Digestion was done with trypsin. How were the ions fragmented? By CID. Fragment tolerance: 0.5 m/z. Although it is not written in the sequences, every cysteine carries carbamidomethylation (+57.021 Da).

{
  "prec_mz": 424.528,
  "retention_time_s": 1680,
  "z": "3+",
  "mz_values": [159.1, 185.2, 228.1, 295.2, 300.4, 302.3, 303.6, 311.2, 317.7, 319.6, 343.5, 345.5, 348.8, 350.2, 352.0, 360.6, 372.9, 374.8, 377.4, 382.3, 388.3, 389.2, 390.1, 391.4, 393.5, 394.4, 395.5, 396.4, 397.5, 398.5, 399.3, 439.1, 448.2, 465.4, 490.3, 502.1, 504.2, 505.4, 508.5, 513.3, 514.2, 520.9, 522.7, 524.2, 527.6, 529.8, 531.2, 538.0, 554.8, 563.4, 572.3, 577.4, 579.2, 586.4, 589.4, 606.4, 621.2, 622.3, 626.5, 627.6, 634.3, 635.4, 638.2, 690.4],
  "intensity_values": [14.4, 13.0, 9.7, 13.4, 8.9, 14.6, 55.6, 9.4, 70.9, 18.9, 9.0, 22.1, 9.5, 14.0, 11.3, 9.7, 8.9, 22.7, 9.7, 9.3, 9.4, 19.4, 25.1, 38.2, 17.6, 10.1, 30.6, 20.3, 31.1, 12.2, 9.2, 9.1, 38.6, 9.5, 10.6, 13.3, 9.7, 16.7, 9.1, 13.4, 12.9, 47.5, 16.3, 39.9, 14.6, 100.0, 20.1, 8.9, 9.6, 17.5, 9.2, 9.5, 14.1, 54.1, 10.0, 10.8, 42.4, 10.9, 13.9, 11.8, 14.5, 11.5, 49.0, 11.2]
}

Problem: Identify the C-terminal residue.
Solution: Lysine, K.

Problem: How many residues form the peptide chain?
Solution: The peptide is 10 residues long.

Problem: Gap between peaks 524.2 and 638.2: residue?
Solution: A gap of 114.0 fits asparagine (N), residue mass 114.0.

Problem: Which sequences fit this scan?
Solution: KVGYWNDM[+15.9949]DK
How sure: 0.99
Also possible: none

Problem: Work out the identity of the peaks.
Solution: b5²⁺ 317.7, y5 638.2, y4 524.2, b4 448.2, b6²⁺ 374.8, y5²⁺ 319.6, b9²⁺ or y9-H2O²⁺ 563.4, y8²⁺ 522.7, b5 634.3, imm(W) 159.1, b2 228.1, y9²⁺ 572.3